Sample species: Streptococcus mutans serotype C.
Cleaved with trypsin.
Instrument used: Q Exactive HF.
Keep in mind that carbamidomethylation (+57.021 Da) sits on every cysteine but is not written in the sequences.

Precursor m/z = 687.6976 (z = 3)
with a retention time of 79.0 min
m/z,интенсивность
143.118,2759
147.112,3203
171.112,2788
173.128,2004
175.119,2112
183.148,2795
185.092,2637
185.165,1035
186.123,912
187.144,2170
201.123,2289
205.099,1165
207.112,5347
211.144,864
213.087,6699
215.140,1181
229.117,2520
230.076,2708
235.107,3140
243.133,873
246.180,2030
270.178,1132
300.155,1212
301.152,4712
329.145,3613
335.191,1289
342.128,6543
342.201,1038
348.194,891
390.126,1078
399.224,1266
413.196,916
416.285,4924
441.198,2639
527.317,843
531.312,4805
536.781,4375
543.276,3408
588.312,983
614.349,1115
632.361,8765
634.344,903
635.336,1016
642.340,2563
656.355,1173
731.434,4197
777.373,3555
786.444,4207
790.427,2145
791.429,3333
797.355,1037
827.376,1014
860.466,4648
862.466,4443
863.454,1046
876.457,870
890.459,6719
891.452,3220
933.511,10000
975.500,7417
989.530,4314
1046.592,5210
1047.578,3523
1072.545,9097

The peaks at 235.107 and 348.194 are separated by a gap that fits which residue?
Gap: 113.087 | Match: leucine or isoleucine (L/I) | Residue mass: 113.084

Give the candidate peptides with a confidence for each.
SFIDKGELVPDEVTN(+0.98)GIVK
Assignment confidence: very high, 99%

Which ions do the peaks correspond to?
1072.55 -> y10; 632.36 -> y6; 975.50 -> y9; 890.46 -> b8; 213.09 -> int(PD); 342.13 -> int(PDE); 207.11 -> a2; 416.29 -> y4; 531.31 -> y5; 301.15 -> int(DKG); 860.47 -> y8; 862.47 -> a8; 536.78 -> y10^2+; 989.53 -> b9; 731.43 -> y7; 777.37 -> b7; 791.43 -> y15-NH3^2+; 147.11 -> y1; 235.11 -> b2; 171.11 -> int(GI); 143.12 -> int(GI-CO); 441.20 -> int(VPDE); 185.09 -> int(PD-CO); 229.12 -> int(ID); 201.12 -> int(VT); 246.18 -> y2; 173.13 -> int(VT-CO); 399.22 -> int(GELV); 300.16 -> int(GEL); 215.14 -> int(EL-CO); 270.18 -> int(GIV); 614.35 -> y6-H2O; 342.20 -> int(ELV); 186.12 -> int(KG); 634.34 -> y12-NH3^2+; 348.19 -> b3; 243.13 -> int(EL)

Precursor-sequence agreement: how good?
That is an error of +1.6 ppm, since the calculated m/z is 687.6965.

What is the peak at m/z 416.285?
m/z 416.285 is identified as y4, representing the last 4 residues (GIVK), charge 1+.

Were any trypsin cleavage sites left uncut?
Missed sites: 1, after K5.

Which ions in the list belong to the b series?
b2, b3, b7, b8 and b9.